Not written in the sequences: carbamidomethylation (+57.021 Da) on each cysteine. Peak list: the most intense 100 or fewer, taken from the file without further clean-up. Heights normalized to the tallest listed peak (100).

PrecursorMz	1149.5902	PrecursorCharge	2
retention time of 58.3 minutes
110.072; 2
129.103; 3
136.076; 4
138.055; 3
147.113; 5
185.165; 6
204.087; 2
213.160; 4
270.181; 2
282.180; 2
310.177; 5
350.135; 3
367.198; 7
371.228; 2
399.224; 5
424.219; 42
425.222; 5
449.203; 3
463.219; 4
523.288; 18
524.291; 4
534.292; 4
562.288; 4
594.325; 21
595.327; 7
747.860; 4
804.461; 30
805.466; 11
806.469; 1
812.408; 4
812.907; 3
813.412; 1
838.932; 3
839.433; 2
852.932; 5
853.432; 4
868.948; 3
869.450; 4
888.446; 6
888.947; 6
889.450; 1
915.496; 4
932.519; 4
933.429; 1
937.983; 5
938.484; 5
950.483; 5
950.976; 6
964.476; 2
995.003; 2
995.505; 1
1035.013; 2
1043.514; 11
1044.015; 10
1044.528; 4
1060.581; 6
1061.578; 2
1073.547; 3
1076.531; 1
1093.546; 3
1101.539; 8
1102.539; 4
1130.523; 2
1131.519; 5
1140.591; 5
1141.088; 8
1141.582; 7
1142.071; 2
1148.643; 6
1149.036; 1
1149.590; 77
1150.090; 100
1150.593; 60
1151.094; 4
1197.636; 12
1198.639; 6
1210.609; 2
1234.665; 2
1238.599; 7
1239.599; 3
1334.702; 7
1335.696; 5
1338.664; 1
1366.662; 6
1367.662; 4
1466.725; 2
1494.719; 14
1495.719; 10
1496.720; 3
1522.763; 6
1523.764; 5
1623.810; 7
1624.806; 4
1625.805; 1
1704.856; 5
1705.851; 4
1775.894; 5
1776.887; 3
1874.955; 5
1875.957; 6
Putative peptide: IVGEYLTGMHHQQPIAVGGYK
How sure: 99%
Alternatives: none
Modifications: none
Formula: C104H160N28O29S
Mass error: +1.4 ppm
From protein: [Pyruvate dehydrogenase [acetyl-transferring]]-phosphatase 1, mitochondrial (PDP1, Q9P0J1)
Organism: Homo sapiens
Observed mass: 2297.166 Da
Residues whose order the peaks leave open: I1-V2, G8-M9, P14-I15
Peak assignments: 110.072 = imm H | 129.103 = y1-H2O+ | 136.076 = imm Y | 147.113 = y1+ | 185.165 = a2+ | 213.160 = b2+ | 270.181 = b3+ | 282.180 = int. PIA | 310.177 = y2+ | 350.135 = int. GEY | 367.198 = y3+ | 371.228 = a4+ | 399.224 = b4+ | 424.219 = y4+ | 425.222 = y4+ isotope | 449.203 = int. VGEY | 463.219 = int. GEYL | 523.288 = y5+ | 524.291 = y5+ isotope | 534.292 = a5+ | 562.288 = b5+ | 594.325 = y6+ | 595.327 = y6+ isotope | 747.860 = b13++ | 804.461 = y8+ | 805.466 = y8+ isotope | 806.469 = y8+ 2nd isotope | 812.408 = y15++ | 812.907 = y15++ isotope | 813.412 = y15++ 2nd isotope | 852.932 = b15++ | 853.432 = b15++ isotope | 868.948 = y16++ | 869.450 = y16++ isotope | 888.446 = b16++ | 888.947 = b16++ isotope | 889.450 = b16++ 2nd isotope | 915.496 = y9-NH3+ | 932.519 = y9+ | 937.983 = b17++ | 938.484 = b17++ isotope | 950.483 = y17++ | 950.976 = y17++ isotope | 964.476 = b9+ | 995.003 = b19++ | 995.505 = b19++ isotope | 1043.514 = y19++ | 1044.015 = y19++ isotope | 1060.581 = y10+ | 1061.578 = y10+ isotope | 1073.547 = a10+ | 1076.531 = b20++ | 1101.539 = b10+ | 1102.539 = b10+ isotope | 1140.591 = prec-H2O++ | 1141.088 = prec-H2O++ isotope | 1141.582 = prec-H2O++ 2nd isotope | 1149.590 = prec++ | 1150.090 = prec++ isotope | 1150.593 = prec++ 2nd isotope | 1151.094 = prec++ 3rd isotope | 1197.636 = y11+ | 1198.639 = y11+ isotope | 1210.609 = a11+ | 1238.599 = b11+ | 1239.599 = b11+ isotope | 1334.702 = y12+ | 1335.696 = y12+ isotope | 1338.664 = a12+ | 1366.662 = b12+ | 1367.662 = b12+ isotope | 1466.725 = a13+ | 1494.719 = b13+ | 1495.719 = b13+ isotope | 1496.720 = b13+ 2nd isotope | 1522.763 = y14+ | 1523.764 = y14+ isotope | 1623.810 = y15+ | 1624.806 = y15+ isotope | 1625.805 = y15+ 2nd isotope | 1704.856 = b15+ | 1705.851 = b15+ isotope | 1775.894 = b16+ | 1776.887 = b16+ isotope | 1874.955 = b17+ | 1875.957 = b17+ isotope

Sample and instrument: This sample is of Homo sapiens origin. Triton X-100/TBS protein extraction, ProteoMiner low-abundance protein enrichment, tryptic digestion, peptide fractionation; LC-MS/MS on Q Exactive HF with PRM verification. Experimental condition: material: bladder tissue; method: LC-MS/MS, Q Exactive HF. Enzymatic digestion was performed using trypsin. The method of fragmentation was HCD.